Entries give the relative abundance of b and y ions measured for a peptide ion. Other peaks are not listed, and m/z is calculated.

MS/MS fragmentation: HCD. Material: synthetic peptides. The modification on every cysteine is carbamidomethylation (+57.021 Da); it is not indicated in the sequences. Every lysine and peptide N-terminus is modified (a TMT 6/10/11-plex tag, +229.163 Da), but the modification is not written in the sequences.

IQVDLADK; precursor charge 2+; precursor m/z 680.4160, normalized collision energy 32
343.254/58 [b1] | 376.276/100 [y1] | 471.313/39 [b2] | 491.303/18 [y2] | 509.293/14 [y7²⁺]
562.340/19 [y3] | 570.381/20 [b3] | 675.424/50 [y4] | 685.408/64 [b4] | 790.451/28 [y5]
798.492/18 [b5] | 889.519/18 [y6] | 984.556/53 [b7] | 1017.578/49 [y7]

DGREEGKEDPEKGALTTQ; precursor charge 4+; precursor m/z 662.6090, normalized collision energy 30
147.076/5 [y1] | 248.124/4 [y2] | 345.197/1 [b1] | 453.914/1 [b8³⁺] | 492.256/100 [b9³⁺]
729.393/2 [b14³⁺] | 737.881/5 [b9²⁺] | 767.088/2 [b15³⁺] | 768.413/1 [y17³⁺] | 800.771/2 [b16³⁺]
834.453/1 [b17³⁺] | 1173.668/8 [y9]

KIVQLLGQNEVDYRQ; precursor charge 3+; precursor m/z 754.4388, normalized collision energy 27
147.076/3 [y1] | 294.218/3 [b1²⁺] | 303.178/4 [y2] | 350.760/4 [b2²⁺] | 400.294/22 [b3²⁺]
464.323/34 [b4²⁺] | 466.241/100 [y3] | 520.865/57 [b5²⁺] | 526.244/2 [y8²⁺] | 577.407/74 [b6²⁺]
581.268/7 [y4] | 587.428/3 [b1] | 605.918/18 [b7²⁺] | 611.297/4 [y10²⁺] | 667.839/1 [y11²⁺]
669.947/22 [b8²⁺] | 680.336/9 [y5] | 700.512/2 [b2] | 726.969/12 [b9²⁺] | 791.490/19 [b10²⁺]
799.581/3 [b3] | 809.379/5 [y6] | 841.024/9 [b11²⁺] | 898.538/88 [b12²⁺] | 923.422/10 [y7]
927.639/4 [b4] | 980.069/3 [b13²⁺] | 1040.723/4 [b5] | 1051.480/4 [y8] | 1058.120/2 [b14²⁺]
1108.502/28 [y9] | 1153.807/4 [b6] | 1221.586/8 [y10] | 1334.670/3 [y11] | 1462.729/2 [y12]

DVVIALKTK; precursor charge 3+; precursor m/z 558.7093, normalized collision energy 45
345.197/100 [b1] | 376.276/31 [y1] | 417.794/4 [y3²⁺] | 444.266/73 [b2] | 474.336/6 [y4²⁺]
477.323/35 [y2] | 509.855/10 [y5²⁺] | 543.334/84 [b3] | 566.397/7 [y6²⁺] | 599.402/7 [b7²⁺]
615.931/8 [y7²⁺] | 656.418/47 [b4] | 727.455/43 [b5] | 834.581/10 [y3] | 840.539/14 [b6]
947.665/9 [y4] | 1018.703/14 [y5] | 1131.786/8 [y6]

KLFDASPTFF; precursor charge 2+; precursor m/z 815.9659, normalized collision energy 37
166.086/7 [y1] | 313.155/28 [y2] | 414.202/2 [y3] | 511.255/13 [y4] | 517.326/46 [b5²⁺]
560.842/100 [b6²⁺] | 587.428/20 [b1] | 609.368/16 [b7²⁺] | 659.892/43 [b8²⁺] | 700.512/8 [b2]
733.426/5 [b9²⁺] | 847.581/5 [b3] | 962.608/38 [b4] | 1033.645/16 [b5] | 1120.677/25 [b6]
1318.777/3 [b8]

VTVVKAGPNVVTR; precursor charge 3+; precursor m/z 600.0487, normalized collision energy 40
175.119/60 [y1] | 276.167/7 [y2] | 329.239/45 [b1] | 375.235/8 [y3] | 430.286/31 [b2]
493.344/47 [b5²⁺] | 528.863/21 [b6²⁺] | 529.355/43 [b3] | 557.373/46 [b7²⁺] | 585.861/22 [y9²⁺]
628.423/18 [b4] | 635.396/23 [y10²⁺] | 662.921/100 [b9²⁺] | 684.930/15 [y11²⁺] | 712.456/53 [b10²⁺]
735.454/57 [y12²⁺] | 742.421/28 [y7] | 761.990/18 [b11²⁺] | 812.514/26 [b12²⁺] | 813.458/33 [y8]

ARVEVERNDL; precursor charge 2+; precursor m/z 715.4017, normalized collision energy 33
301.207/1 [b1] | 457.308/3 [b2] | 517.273/8 [y4] | 535.319/11 [b7²⁺] | 565.302/1 [y9²⁺]
592.341/7 [b8²⁺] | 649.854/100 [b9²⁺] | 745.384/6 [y6] | 913.530/5 [b6] | 973.495/3 [y8]

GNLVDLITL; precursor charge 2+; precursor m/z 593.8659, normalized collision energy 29
132.102/6 [y1] | 233.150/50 [y2] | 346.234/2 [y3] | 514.319/11 [b3] | 613.387/9 [b4]
728.414/82 [b5] | 841.498/100 [b6] | 954.582/51 [b7] | 1055.630/2 [b8]

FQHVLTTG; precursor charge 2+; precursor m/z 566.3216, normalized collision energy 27
177.087/12 [y2] | 278.135/14 [y3] | 371.216/100 [b4²⁺] | 391.219/8 [y4] | 427.758/88 [b5²⁺]
478.282/57 [b6²⁺] | 490.287/2 [y5] | 505.297/6 [b2] | 528.806/14 [b7²⁺] | 642.356/30 [b3]
741.424/28 [b4] | 854.509/17 [b5] | 955.556/2 [b6]